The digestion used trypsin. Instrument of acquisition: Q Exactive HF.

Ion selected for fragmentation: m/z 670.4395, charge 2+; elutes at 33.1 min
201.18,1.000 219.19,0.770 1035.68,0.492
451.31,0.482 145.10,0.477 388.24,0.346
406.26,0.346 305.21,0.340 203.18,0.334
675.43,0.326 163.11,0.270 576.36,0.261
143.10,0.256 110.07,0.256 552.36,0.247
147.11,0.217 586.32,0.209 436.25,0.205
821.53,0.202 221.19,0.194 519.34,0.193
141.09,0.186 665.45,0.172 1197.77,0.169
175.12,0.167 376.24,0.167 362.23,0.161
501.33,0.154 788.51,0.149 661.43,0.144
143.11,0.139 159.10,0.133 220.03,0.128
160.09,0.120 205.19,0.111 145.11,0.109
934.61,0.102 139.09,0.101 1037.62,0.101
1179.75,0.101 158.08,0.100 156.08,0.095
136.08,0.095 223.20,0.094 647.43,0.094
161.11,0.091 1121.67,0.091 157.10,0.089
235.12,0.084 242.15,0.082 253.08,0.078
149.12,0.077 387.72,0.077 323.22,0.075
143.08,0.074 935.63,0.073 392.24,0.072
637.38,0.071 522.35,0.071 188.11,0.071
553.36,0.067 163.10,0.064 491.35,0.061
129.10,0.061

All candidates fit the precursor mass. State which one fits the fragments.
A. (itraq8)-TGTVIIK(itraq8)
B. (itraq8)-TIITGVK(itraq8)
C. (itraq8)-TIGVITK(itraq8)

Choice C ((itraq8)-TIGVITK(itraq8)). b and y ions matched: 3 for A, 5 for B and 10 for C.

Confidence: 98%
Peak annotations:
intact tag 305.21
b(1) 406.26
y(1) 451.31
a(2) 491.35
b(2)-H2O 501.33
b(2) 519.34
y(2) 552.36
b(3) 576.36
y(3)-H2O 647.43
p-H2O++ 661.43
y(3) 665.45
b(4) 675.43
b(5) 788.51
y(5) 821.53
y(6) 934.61